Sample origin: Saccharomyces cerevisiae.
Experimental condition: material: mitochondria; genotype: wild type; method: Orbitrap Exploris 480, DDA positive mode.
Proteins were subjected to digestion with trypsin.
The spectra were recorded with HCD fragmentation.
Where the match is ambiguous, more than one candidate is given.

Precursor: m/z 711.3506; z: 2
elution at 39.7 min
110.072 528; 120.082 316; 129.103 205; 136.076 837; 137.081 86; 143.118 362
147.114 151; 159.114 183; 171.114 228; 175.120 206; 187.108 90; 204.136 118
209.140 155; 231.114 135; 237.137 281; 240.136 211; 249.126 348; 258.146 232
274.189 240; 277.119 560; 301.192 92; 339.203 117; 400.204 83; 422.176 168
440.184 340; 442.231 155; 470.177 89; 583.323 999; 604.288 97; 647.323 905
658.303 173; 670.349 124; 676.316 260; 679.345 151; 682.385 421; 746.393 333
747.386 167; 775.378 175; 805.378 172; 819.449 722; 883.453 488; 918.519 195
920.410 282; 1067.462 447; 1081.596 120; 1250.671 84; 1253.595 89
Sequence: EFYVHVPM(ox)EVR 0.99
Modifications: oxidation on M8
Calculated mass: 1420.6809 Da
Intensity explained: 67%
Cleavages seen: 7 of 10
Protein match: D-arabinono-1,4-lactone oxidase (ALO1, P54783)
Residues: 348-358
Neutral mass: 1420.687 Da
Residues whose order the peaks leave open: E1-F2, P7-E9
Fragment ions: 110.07 (immonium H), 120.08 (immonium F), 136.08 (immonium Y), 137.08 (immonium Y+i), 175.12 (y1), 209.14 (internal VH-CO), 237.14 (internal VH), 249.13 (a2), 274.19 (y2), 277.12 (b2), 400.20 (internal YVH), 422.18 (b3-H2O), 440.18 (b3), 442.23 (y7(2+)), 583.32 (y5-CH4SO), 647.32 (y5), 658.30 (b5-H2O), 676.32 (b5), 746.39 (y6), 747.39 (a6), 775.38 (b6), 819.45 (y7-CH4SO), 883.45 (y7), 918.52 (y8-CH4SO)